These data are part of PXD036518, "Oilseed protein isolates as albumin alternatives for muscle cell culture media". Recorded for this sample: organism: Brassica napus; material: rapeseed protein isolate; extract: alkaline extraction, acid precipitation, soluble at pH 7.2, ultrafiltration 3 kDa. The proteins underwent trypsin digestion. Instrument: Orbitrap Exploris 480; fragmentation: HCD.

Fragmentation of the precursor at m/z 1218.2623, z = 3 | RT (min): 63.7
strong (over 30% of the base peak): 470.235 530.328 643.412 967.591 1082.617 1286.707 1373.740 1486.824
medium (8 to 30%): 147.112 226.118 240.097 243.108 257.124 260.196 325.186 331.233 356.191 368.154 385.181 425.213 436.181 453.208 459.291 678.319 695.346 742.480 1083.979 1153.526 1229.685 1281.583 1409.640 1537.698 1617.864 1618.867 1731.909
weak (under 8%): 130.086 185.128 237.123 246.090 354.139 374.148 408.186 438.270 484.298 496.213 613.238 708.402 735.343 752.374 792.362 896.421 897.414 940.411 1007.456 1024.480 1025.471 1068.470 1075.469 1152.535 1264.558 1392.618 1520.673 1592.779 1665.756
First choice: LAGNNPQGGSQ(deam)QQQQQQQNMLSGFDPQVLAQALK 40% or LAGNNPQGGSQQQ(deam)QQQQQNMLSGFDPQVLAQALK 30% or LAGNNPQGGSQQ(deam)QQQQQQNMLSGFDPQVLAQALK 25%
The site of the modification is ambiguous.
Neutral mass: 3651.765 Da
Fragment ions (top candidate): 130.086 -> y1-NH3, 147.112 -> y1, 185.128 -> b2, 226.118 -> internal-PQ, 243.108 -> internal-QN, 246.090 -> internal-NM, 257.124 -> internal-QQ, 260.196 -> y2, 325.186 -> internal-PQV, 331.233 -> y3, 356.191 -> b4, 374.148 -> internal-QNM, 385.181 -> internal-QQQ, 438.270 -> internal-PQVL, 453.208 -> b5-NH3, 459.291 -> y4, 470.235 -> b5, 484.298 -> y9++, 530.328 -> y5, 643.412 -> y6, 678.319 -> b7-NH3, 695.346 -> b7, 735.343 -> b8-NH3, 742.480 -> y7, 752.374 -> b8, 792.362 -> b9-NH3, 896.421 -> b10, 967.591 -> y9, 1007.456 -> b11-H2O, 1025.471 -> b11, 1082.617 -> y10, 1153.526 -> b12, 1229.685 -> y11, 1264.558 -> b13-NH3, 1281.583 -> b13, 1286.707 -> y12, 1373.740 -> y13, 1392.618 -> b14-NH3, 1409.640 -> b14, 1486.824 -> y14, 1520.673 -> b15-NH3, 1537.698 -> b15, 1617.864 -> y15, 1618.867 -> y15 13C, 1665.756 -> b16, 1731.909 -> y16